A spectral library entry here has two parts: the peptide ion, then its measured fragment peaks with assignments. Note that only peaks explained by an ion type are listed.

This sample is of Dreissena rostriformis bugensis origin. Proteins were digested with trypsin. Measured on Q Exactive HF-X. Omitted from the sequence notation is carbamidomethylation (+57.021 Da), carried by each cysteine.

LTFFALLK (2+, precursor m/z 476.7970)
120.081 82 imm F
129.102 30 y1-H2O
130.086 19 y1-NH3
147.113 37 y1
187.144 79 a2
197.128 14 b2-H2O
215.138 24 b2
219.114 17 internal FA
221.129 15 internal TF-CO
249.123 19 internal TF
260.196 48 y2
267.148 16 internal FF-CO
295.142 29 internal FF
332.196 35 internal FAL
366.181 100 internal FFA
373.284 28 y3
396.191 18 internal TFF
444.316 26 y4
467.228 19 internal TFFA
479.266 23 internal FFAL
591.384 52 y5
738.453 61 y6
839.501 26 y7
Confidence in the match: 0.99

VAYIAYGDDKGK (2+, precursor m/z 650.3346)
129.102 37 y1-H2O
136.075 100 imm Y
143.118 18 a2
147.113 7 y1
171.113 27 b2
204.134 8 y2
332.229 17 y3
334.175 42 b3
348.192 14 internal AYI
419.227 8 internal AYIA
447.257 17 b4
451.146 10 internal YGDD
562.283 6 y5
619.305 31 y6
782.366 40 y7
835.391 8 b8-H2O
853.403 82 b8
966.486 30 y9
1129.546 14 y10
Confidence in the match: 0.99

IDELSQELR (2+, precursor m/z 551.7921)
101.072 10 imm Q
102.056 15 imm E
158.092 6 y1-NH3
175.119 42 y1
201.124 49 a2
215.140 17 internal EL-CO
216.098 8 internal SQ
217.082 6 internal DE-CO
229.119 68 b2
243.134 9 internal EL
245.077 22 internal DE
288.203 30 y2
330.169 5 a3
358.161 37 b3
417.245 8 y3
545.308 17 y4
615.313 6 y5-NH3
632.336 100 y5
745.421 52 y6
856.450 12 y7-H2O
874.463 71 y7
971.479 6 y8-H2O
989.490 85 y8
Confidence in the match: 0.99